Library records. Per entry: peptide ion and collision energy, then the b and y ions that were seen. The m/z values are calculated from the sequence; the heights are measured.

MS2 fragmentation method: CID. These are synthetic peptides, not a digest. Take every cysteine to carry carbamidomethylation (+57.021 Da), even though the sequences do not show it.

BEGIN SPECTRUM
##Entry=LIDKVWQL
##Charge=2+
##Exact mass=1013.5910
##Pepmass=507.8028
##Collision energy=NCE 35
   Ion m/z  intensity Annotation
================================
    227.18         34         b2
    260.16          9         y2
    342.20          4         b3
    442.26         80      b7^2+
    446.24         16         y3
    451.26          2      y7^2+
    470.30          9         b4
    545.31          4         y4
    569.37         17         b5
    673.40          4         y5
    755.45         24         b6
    788.43        100         y6
    883.50         25         b7
    901.51          4         y7
END SPECTRUM

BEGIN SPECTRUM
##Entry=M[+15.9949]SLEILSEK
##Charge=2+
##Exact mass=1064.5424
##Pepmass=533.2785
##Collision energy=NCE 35
   Ion m/z  intensity Annotation
================================
    235.07         37         b2
    276.16          6         y2
    348.16         31         b3
    359.70          2      y6^2+
    363.19         56         y3
    416.24          5      y7^2+
    459.76          6      y8^2+
    476.27         49         y4
    477.20         30         b4
    589.36         50         y5
    590.29         23         b5
    703.37         15         b6
    718.40        100         y6
    790.40          5         b7
    831.48         67         y7
    918.51         19         y8
    919.44         12         b8
END SPECTRUM

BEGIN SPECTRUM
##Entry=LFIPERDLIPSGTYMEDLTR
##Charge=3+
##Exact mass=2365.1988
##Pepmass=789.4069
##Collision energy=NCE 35
   Ion m/z  intensity Annotation
================================
    261.16          4         b2
    374.24          3         b3
    492.78          8      b8^2+
    504.28          2         y4
    549.32         21      b9^2+
    597.85          2     b10^2+
    600.34          1         b5
    633.32          5         y5
    635.29        100     y11^2+
    641.36          2     b11^2+
    669.87          2     b12^2+
    691.83          2     y12^2+
    720.40          5     b13^2+
    748.38          3     y13^2+
    756.44          2         b6
    764.36          9         y6
    801.93          2     b14^2+
    867.45          3     b15^2+
    871.47          2         b7
    927.42          5         y7
    931.97          3     b16^2+
    984.55         11         b8
    989.48          6     b17^2+
    996.99         40     y17^2+
   1028.47          3         y8
   1046.03          2     b18^2+
   1053.53          9     y18^2+
   1085.49          5         y9
   1096.55          3     b19^2+
   1097.64         52         b9
   1172.53          2        y10
   1269.58         14        y11
END SPECTRUM